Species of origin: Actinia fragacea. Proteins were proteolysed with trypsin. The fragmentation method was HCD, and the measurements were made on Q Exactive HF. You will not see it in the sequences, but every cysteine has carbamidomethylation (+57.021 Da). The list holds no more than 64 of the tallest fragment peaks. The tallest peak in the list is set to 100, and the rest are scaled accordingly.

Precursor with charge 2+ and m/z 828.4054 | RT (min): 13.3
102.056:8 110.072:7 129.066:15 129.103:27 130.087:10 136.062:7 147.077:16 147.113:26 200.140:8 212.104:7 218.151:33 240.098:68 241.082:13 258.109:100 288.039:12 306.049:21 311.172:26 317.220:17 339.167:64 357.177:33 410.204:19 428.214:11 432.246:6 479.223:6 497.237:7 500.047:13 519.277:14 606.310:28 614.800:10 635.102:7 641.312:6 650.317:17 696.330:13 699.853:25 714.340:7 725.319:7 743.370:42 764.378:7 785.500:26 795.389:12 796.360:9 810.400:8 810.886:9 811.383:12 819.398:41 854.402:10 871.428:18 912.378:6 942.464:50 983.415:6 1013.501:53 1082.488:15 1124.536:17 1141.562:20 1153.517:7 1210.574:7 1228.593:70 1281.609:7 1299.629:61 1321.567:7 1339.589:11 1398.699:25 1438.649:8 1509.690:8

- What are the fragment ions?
  102.056: a1, 110.072: H immonium, 129.103: y1-H2O, 130.087: y1-NH3, 147.113: y1, 200.140: y2-H2O, 218.151: y2, 240.098: b2-H2O, 241.082: b2-NH3, 258.109: b2, 317.220: y3, 339.167: b3-H2O, 357.177: b3, 410.204: b4-H2O, 428.214: b4, 432.246: y4, 497.237: b5-H2O, 519.277: y5, 606.310: y6, 614.800: y12^2+, 641.312: y13-H2O^2+, 650.317: y13^2+, 696.330: b7-H2O, 699.853: y14^2+, 714.340: b7, 743.370: y7, 819.398: precursor-H2O^2+, 854.402: y8-NH3, 871.428: y8, 942.464: y9, 1013.501: y10, 1124.536: y11-NH3, 1141.562: y11, 1210.574: y12-H2O, 1228.593: y12, 1281.609: y13-H2O, 1299.629: y13, 1321.567: b13-H2O, 1339.589: b13, 1398.699: y14, 1438.649: b14, 1509.690: b15

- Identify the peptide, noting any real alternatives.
  EQVASQAAQHSSDVAK (confidence 0.99)